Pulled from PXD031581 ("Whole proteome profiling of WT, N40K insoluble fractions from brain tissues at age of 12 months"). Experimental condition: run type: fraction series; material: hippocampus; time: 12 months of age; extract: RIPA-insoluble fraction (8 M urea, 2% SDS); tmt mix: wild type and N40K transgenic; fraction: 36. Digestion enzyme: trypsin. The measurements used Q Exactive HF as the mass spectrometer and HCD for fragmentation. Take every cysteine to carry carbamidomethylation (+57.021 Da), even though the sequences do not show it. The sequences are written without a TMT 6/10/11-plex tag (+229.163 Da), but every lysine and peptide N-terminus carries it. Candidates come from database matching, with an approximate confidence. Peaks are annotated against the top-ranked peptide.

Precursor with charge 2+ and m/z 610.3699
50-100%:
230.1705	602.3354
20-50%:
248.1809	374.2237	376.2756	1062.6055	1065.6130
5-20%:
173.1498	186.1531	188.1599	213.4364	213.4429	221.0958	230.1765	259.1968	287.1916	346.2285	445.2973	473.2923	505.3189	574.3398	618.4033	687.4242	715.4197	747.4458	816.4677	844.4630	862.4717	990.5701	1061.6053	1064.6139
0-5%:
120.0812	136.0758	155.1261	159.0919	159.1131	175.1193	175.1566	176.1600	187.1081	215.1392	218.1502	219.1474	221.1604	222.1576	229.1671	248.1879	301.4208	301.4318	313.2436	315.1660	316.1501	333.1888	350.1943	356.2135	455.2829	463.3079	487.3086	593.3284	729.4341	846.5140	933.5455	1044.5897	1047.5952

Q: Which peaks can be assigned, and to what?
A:
mz,ion
159.1131,internal SV-CO
187.1081,internal SV
230.1705,intact tag
259.1968,a1
287.1916,b1
316.1501,internal SVE
346.2285,a2
356.2135,b2-H2O
374.2237,b2
376.2756,y1
445.2973,a3
455.2829,b3-H2O
473.2923,b3
487.3086,y2-H2O
505.3189,y2
574.3398,a4
602.3354,b4
618.4033,y3
687.4242,a5
715.4197,b5
729.4341,y4-H2O
747.4458,y4
816.4677,a6
844.4630,b6
846.5140,y5
933.5455,y6

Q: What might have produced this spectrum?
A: GSVELEK
How sure: 0.99
Other candidates: none close

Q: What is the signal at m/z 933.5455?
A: The peak at m/z 933.5455 is y6: the last 6 residues (SVELEK), charge 1+.

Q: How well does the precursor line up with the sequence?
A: That is an error of +2.2 ppm, since the calculated m/z is 610.3686.